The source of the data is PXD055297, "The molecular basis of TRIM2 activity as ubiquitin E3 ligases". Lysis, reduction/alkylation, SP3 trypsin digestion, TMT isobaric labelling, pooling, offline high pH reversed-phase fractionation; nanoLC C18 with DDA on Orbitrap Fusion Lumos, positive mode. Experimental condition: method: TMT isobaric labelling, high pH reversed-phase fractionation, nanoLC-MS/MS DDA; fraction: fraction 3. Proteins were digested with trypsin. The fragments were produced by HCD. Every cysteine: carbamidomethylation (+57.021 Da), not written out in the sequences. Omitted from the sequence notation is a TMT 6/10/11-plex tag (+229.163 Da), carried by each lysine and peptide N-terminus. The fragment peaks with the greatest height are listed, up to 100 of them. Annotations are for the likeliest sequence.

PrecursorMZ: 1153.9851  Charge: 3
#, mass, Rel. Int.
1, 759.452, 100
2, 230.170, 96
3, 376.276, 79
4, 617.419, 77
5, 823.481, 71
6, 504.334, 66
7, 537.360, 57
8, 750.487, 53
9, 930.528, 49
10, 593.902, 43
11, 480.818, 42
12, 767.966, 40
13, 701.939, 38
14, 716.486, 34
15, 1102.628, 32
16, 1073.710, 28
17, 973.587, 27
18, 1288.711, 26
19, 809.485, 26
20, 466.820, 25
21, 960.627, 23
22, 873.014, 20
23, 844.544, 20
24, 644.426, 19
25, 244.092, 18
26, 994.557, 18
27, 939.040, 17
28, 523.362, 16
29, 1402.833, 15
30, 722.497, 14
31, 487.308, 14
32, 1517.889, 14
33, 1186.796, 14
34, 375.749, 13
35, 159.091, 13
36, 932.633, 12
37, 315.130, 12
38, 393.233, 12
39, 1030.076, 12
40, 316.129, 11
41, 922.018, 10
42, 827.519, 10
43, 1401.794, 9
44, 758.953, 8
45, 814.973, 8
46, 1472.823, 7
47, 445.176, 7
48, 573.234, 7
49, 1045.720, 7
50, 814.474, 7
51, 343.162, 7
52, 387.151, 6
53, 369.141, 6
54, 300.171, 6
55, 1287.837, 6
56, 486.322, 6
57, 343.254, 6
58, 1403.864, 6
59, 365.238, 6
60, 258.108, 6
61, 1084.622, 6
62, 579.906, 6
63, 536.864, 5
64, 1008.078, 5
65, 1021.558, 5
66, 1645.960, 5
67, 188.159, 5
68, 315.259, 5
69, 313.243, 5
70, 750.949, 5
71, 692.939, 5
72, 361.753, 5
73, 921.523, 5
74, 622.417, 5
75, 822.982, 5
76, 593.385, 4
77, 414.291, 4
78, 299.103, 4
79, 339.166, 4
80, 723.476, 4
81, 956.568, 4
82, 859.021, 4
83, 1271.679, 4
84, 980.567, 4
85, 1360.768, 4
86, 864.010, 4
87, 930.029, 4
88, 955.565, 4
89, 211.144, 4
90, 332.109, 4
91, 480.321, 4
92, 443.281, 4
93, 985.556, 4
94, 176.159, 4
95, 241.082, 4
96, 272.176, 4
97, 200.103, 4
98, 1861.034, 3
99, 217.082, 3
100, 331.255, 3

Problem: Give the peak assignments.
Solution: y1 (376.28) | y2 (504.33) | y3 (617.42) | y4 (716.49) | y5 (844.54) | y6 (973.59) | y7 (1102.63) | y8 (1288.71) | y9 (1401.79) | y10 (1472.82) | b1 (393.23) | b2 (750.49) | b2^2 (375.75) | b4 (960.63) | b4^2 (480.82) | b5 (1073.71) | b5^2 (537.36) | b6 (1186.80) | b6^2 (593.90) | b7 (1287.84) | b7^2 (644.43) | b8^2 (701.94) | b9 (1517.89) | b9^2 (759.45) | b10 (1645.96) | b10^2 (823.48) | b11^2 (873.01) | b12^2 (930.53) | b13^2 (994.56) | b14^2 (1030.08) | y2-18 (486.32) | y2-17 (487.31) | y5-17 (827.52) | y6-17 (956.57) | y7-18 (1084.62) | y8-17 (1271.68) | b8-18^2 (692.94) | b10-18^2 (814.47) | b10-17^2 (814.97) | b11-18^2 (864.01) | b12-18^2 (921.52) | b12-17^2 (922.02) | b13-18^2 (985.56) | b14-17^2 (1021.56) | a1 (365.24) | a2 (722.50) | a4 (932.63) | a5 (1045.72) | QA internal (200.10) | PI internal (211.14) | TD internal (217.08) | DQ internal (244.09) | EQ internal (258.11) | LW-28 internal (272.18) | LW internal (300.17) | DQA internal (315.13) | WE internal (316.13) | TDD internal (332.11) | DQV internal (343.16) | EEQ-18 internal (369.14) | EEQ internal (387.15) | WEEQ internal (573.23) | imm(W) (159.09) | cleaved tag (230.17)

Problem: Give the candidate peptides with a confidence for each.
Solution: YKPIILTDDQVDQALWEEQVLQK 0.99